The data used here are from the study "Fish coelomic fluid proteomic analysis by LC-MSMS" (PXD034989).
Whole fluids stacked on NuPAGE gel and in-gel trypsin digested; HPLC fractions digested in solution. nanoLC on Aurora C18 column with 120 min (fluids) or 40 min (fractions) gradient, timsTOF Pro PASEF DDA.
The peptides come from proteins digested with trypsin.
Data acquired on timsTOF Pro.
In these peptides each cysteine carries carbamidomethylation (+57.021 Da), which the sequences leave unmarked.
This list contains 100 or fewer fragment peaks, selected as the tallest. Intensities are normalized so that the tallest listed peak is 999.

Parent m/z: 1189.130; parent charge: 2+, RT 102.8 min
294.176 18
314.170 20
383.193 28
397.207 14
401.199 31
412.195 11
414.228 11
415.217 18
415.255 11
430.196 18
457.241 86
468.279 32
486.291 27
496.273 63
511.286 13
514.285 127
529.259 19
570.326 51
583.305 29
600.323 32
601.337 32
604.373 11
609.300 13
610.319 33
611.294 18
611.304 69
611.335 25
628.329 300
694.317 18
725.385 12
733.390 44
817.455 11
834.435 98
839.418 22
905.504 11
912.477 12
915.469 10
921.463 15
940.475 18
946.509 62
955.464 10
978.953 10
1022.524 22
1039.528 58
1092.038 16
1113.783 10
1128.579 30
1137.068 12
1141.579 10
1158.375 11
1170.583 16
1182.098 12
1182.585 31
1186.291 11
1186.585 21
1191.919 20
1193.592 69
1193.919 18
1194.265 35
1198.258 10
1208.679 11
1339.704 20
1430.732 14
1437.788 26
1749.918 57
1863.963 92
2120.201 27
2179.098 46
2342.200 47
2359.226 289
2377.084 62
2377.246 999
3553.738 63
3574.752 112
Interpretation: VVDSLNPNTVMFLLTYIYFK [very high, 99%]
Elemental formula: C114H173N23O30S | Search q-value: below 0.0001 | Protein: Thyroxine-binding globulin (LOC109063184, A0A8C1XCG6) | Protein positions: 181-200 | Observed mass: 2376.245 Da | Order taken from the database: F12-L13, F19-K20
Ion assignments: 294.176 = y2 +FK | 457.241 = y3 +Y | 570.326 = y4 +I | 733.390 = y5 +Y | 834.435 = y6 +T | 1437.788 = y11 | 1749.918 = y14 +PNT | 1863.963 = y15 +N | 2179.098 = y18 +DSL | 314.170 = b3 +VVD | 401.199 = b4 +S | 514.285 = b5 +L | 628.329 = b6 +N | 725.385 = b7 +P | 839.418 = b8 +N | 940.475 = b9 +T | 1039.528 = b10 +V | 1170.583 = b11 +M | 1430.732 = b13 +FL | 383.193 = b4-H2O | 496.273 = b5-H2O | 610.319 = b6-H2O | 611.304 = b6-NH3 | 1022.524 = b10-NH3 | 486.291 = a5 | 912.477 = a9 | 2377.246 = prec | 415.217 = internal VDSL